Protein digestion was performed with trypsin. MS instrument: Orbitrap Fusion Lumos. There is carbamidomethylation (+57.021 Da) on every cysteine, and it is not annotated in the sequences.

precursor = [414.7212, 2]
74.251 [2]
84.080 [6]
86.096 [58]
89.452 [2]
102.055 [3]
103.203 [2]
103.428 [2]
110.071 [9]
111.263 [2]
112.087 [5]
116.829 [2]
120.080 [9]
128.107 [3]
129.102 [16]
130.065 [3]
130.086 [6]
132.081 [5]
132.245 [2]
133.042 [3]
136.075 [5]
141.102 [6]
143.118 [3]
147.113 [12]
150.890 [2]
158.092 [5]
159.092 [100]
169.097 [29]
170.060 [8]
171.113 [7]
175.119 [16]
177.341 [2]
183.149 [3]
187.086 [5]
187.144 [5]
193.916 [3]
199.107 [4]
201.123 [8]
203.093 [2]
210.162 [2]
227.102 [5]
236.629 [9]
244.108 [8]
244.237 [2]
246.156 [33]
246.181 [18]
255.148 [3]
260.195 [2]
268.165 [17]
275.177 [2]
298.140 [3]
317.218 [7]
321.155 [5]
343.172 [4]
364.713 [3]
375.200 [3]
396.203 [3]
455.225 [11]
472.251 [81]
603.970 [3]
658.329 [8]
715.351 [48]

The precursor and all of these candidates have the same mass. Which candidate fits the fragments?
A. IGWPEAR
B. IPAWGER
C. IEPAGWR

The answer is A.

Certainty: confident
Peak annotations: y1 (175.119); y2 (246.156); y3 (375.200); y4 (472.251); y4++ (236.629); y5 (658.329); y6 (715.351); b2 (171.113); y1-NH3 (158.092); y4-NH3 (455.225); y5-NH3++ (321.155); a2 (143.118); PE-CO internal (199.107); PE internal (227.102); GW internal (244.108); PEA internal (298.140); Imm-L/I (86.096); Imm-E (102.055); Imm-R-NH3 (112.087); Imm-W (159.092)